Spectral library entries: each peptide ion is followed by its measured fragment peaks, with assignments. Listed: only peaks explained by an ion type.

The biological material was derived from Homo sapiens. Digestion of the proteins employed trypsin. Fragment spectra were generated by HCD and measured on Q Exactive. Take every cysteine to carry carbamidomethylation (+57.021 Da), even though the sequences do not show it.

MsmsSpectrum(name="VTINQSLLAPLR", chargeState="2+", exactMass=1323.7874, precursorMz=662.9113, mzs=[101.072, 173.130, 175.121, 183.116, 201.126, 296.202, 385.261, 456.300, 569.388, 682.469, 769.501, 897.570, 1011.603], intensities=[38.4, 100.0, 64.8, 24.5, 74.9, 32.5, 69.4, 66.6, 59.5, 50.5, 92.4, 48.5, 100.0], assignment=["imm. Q", "a2", "y1", "b2-H2O", "b2", "b3-H2O", "y3", "y4", "y5", "y6", "y7", "y8", "y9"])
Certainty: 99%

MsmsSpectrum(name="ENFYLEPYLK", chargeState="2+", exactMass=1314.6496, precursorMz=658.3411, mzs=[102.056, 120.082, 129.104, 130.088, 136.077, 147.114, 226.085, 244.093, 260.201, 391.168, 520.322, 649.350, 762.445, 925.496, 1072.580], intensities=[15.9, 100.0, 25.6, 13.2, 66.5, 28.9, 53.5, 43.3, 16.7, 12.8, 75.3, 21.7, 38.3, 22.6, 17.0], assignment=["a1", "imm. F", "y1-H2O", "y1-NH3", "imm. Y", "y1", "b2-H2O", "b2", "y2", "b3", "y4", "y5", "y6", "y7", "y8"])
Certainty: 99%

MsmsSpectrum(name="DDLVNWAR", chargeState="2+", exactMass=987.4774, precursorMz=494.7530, mzs=[72.082, 86.097, 88.040, 159.094, 175.122, 203.067, 231.063, 246.159, 316.154, 344.154, 432.233, 546.286, 645.353, 758.432], intensities=[17.8, 100.0, 3.4, 4.7, 8.0, 7.0, 12.5, 3.4, 4.2, 9.8, 11.7, 33.3, 23.2, 8.1], assignment=["imm. V", "imm. L/I", "a1", "imm. W", "y1", "a2", "b2", "y2", "a3", "b3", "y3", "y4", "y5", "y6"])
Certainty: 99%